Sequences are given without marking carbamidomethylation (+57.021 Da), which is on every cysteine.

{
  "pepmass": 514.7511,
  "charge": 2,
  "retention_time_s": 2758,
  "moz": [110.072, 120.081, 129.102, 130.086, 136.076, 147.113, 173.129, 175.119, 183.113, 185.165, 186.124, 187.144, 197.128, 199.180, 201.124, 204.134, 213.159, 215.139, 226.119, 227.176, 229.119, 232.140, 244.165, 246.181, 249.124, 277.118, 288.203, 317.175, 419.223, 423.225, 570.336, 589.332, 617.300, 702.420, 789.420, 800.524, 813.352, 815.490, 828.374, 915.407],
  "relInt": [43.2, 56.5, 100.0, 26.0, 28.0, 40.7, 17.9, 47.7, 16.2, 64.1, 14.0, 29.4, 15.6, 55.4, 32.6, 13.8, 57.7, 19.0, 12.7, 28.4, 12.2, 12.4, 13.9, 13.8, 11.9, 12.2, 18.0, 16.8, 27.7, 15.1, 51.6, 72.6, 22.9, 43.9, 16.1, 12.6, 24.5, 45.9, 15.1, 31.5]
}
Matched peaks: y1 +K 147.113; y3 +FE 423.225; y6 +FEE 828.374; y7 +S 915.407; b2 +LS 201.124; y1-18 129.102; y1-17 130.086; b2-18 183.113; a2 173.129; immonium F 120.081
Peptide candidates:
- LSFEEFEK | 0.98
PTMs: none
Theoretical neutral mass: 1027.4862 Da
Error: +1.4 ppm
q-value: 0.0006
Order not shown by the fragments: F3-E5, F6-E7

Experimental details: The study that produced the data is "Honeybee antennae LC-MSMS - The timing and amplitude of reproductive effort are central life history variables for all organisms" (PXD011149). This one is from Apis mellifera. Cleaved with trypsin. Instrument = Q Exactive.